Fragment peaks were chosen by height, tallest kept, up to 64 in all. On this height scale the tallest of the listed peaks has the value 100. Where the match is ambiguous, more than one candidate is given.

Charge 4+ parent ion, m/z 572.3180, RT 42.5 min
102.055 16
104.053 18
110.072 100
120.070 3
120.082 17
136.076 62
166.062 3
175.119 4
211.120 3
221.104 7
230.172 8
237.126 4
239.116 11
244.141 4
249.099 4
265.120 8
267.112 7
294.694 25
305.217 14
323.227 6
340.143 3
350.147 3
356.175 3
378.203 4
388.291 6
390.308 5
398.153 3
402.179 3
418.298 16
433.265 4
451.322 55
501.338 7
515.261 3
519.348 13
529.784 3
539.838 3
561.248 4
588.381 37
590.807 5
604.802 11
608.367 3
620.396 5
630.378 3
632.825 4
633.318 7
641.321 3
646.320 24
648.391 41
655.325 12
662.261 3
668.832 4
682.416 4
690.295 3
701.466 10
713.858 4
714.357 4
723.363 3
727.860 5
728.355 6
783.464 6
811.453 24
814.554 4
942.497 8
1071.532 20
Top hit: [TMTpro]-LTEYMEHTYLIHK[TMTpro]
Assignment confidence: 99%
Elemental formula: C93[13C]14H166N20[15N]4O28S
Precursor mass error: +2.3 ppm
Bond coverage: 12 of 12
Protein match: Oxysterol-binding protein-related protein 1 (Osbpl1a, Q91XL9)
Position in protein: 580-592
Organism: Mus musculus
Order not shown by the fragments: none
Fragment assignments: 451.322 (y1), 588.381 (y2), 294.694 (y2^2+), 701.466 (y3), 814.554 (y4), 539.838 (y6^2+), 608.367 (y7^2+), 418.298 (b1), 519.348 (b2), 648.391 (b3), 811.453 (b4), 942.497 (b5), 1071.532 (b6), 604.802 (b7^2+), 655.325 (b8^2+), 501.338 (b2-H2O), 630.378 (b3-H2O), 646.320 (b8-H2O^2+), 727.860 (b9-H2O^2+), 390.308 (a1), 620.396 (a3), 783.464 (a4), 211.120 (int HT-CO), 221.104 (int HT-H2O), 237.126 (int TY-CO), 239.116 (int HT), 249.099 (int EH-H2O), 265.120 (int TY), 267.112 (int EH), 378.203 (int TYL), 398.153 (int MEH), 402.179 (int HTY), 515.261 (int HTYL), 102.055 (imm E), 104.053 (imm M), 110.072 (imm H), 136.076 (imm Y), 305.217 (whole tag), 728.355 (b9-H2O^2+ iso1)

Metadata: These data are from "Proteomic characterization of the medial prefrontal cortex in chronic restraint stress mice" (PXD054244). This one is from Mus musculus. The proteins underwent trypsin digestion. Data were collected on Orbitrap Fusion Lumos.